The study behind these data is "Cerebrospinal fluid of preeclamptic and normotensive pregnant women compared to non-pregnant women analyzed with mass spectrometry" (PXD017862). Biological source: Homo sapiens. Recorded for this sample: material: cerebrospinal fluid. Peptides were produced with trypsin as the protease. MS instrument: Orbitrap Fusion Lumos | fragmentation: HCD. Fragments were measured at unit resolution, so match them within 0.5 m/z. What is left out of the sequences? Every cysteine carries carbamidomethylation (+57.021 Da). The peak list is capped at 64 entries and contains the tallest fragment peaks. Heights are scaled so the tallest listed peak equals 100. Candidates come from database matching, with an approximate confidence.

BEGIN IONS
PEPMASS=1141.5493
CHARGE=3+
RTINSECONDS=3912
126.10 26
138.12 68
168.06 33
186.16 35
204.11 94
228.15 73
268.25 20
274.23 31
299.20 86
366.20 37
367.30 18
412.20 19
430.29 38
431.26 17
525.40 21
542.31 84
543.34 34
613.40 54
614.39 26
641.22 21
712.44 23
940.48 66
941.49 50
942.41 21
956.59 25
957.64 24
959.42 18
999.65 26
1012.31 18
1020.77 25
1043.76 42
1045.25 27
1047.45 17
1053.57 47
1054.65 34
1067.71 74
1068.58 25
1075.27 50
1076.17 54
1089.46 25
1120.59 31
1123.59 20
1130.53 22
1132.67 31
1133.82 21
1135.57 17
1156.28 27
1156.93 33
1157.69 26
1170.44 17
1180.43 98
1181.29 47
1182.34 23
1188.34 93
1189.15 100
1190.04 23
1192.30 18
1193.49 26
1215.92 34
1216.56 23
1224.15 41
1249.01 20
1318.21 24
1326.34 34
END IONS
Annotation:
  274.23 y2 +VR
  542.31 y5 +PGN
  613.40 y6 +A
  712.44 y7 +V
  940.48 y9 +PM
  1053.57 y10 +L
  1075.27 y21++
  1188.34 y23++ +PE
  228.15 b2 +VQ
  299.20 b3 +A
  412.20 b4 +L
  641.22 b6 +ND
  1047.45 b10
  1130.53 y22-H2O++
  959.42 b9-NH3
  1135.57 prec-H2O+++
  543.34 y5 isotope
  614.39 y6 isotope
  1054.65 y10 isotope
Best hit: VQALNDMGFAPEPAVVM[+15.9949]GHSGEDLPMVAPGNVR via the M+1 peak
Confidence: 80%
Could also be: another sequence or form (confidence 20%)
Measured neutral mass: 3421.626 Da (M+1 peak)